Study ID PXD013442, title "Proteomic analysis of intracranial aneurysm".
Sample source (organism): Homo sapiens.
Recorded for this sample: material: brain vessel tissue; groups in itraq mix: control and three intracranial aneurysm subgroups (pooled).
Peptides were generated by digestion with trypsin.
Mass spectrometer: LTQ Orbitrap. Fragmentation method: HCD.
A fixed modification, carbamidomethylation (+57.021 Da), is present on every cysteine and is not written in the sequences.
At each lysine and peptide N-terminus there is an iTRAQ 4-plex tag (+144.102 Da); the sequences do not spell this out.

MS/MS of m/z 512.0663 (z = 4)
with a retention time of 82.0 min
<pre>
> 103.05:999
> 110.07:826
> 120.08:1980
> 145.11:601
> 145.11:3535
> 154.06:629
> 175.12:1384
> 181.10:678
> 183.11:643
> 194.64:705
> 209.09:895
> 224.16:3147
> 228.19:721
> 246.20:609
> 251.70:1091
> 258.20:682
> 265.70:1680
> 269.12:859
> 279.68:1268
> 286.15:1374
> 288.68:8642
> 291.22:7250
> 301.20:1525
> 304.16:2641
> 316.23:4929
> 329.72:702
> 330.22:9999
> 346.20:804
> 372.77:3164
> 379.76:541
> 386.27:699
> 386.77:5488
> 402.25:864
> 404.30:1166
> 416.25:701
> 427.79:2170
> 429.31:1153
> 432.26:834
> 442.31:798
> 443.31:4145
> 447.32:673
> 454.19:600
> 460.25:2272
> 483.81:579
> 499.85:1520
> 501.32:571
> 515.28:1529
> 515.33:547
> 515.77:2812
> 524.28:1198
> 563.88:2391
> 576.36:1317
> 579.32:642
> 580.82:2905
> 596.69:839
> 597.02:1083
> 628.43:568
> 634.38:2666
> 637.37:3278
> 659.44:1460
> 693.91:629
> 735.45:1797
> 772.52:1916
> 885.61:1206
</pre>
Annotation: 224.16 y2++, 258.20 b1, 265.70 b2++, 279.68 y3-H2O++, 286.15 internal-ER, 288.68 y3++, 291.22 y1, 330.22 b3++, 346.20 y4++, 386.77 b4++, 402.25 internal-KE, 443.31 b5++, 447.32 y2, 460.25 y6++, 499.85 b6++, 515.28 y7-H2O++, 515.33 internal-KEI, 515.77 y7-NH3++, 524.28 y7++, 563.88 b7++, 576.36 y3, 580.82 y8++, 596.69 y12+++, 597.02 y12+++ M+1, 637.37 y9++, 659.44 b3, 693.91 y10++, 735.45 b10++, 772.52 b4, 885.61 b5
Putative IDs: {"LKEILLQVEDERK": 0.99}
Explained intensity: 64%
Bond coverage: 11 of 12
From protein: Myosin-11 (MYH11, P35749)
Species: Homo sapiens
Neutral mass: 2044.236 Da
Order taken from the database: V8-E9